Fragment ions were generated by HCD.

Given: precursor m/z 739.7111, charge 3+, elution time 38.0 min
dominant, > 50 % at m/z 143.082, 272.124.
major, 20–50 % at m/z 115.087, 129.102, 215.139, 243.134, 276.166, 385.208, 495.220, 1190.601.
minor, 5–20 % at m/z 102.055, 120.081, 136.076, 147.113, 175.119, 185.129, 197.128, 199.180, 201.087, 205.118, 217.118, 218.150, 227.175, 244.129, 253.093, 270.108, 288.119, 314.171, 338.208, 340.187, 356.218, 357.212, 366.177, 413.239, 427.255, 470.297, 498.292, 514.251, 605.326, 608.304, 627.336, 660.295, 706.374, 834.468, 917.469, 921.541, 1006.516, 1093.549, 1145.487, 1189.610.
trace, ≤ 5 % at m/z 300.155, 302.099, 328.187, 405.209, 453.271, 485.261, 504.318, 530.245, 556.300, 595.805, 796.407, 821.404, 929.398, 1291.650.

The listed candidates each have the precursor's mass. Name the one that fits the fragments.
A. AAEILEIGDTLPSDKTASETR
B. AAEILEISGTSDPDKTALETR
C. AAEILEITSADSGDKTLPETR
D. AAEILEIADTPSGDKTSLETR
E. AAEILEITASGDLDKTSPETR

D
Matched b and y ions: 8 for A, 8 for B, 8 for C, 16 for D and 8 for E.

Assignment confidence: 0.99
Interpreted peaks: immonium E 102.055, a2 115.087, b2 143.082, y1 175.119, int IA 185.129, int IL-CO 199.180, int AE 201.087, int EI-CO 215.139, int IL 227.175, int EI 243.134, a3 244.129, int ADT-H2O 270.108, b3 272.124, y2 276.166, int ADT 288.119, int IAD 300.155, int AEI 314.171, int EIL-H2O 338.208, int EIL 356.218, a4 357.212, b4 385.208, y3 405.209, int AEIL 427.255, a5 470.297, int EILE 485.261, b5 498.292, y11²⁺ 595.805, y5 605.326, b6 627.336, y6 706.374, y7 834.468, y9 1006.516, y10 1093.549, y11 1190.601, y12 1291.650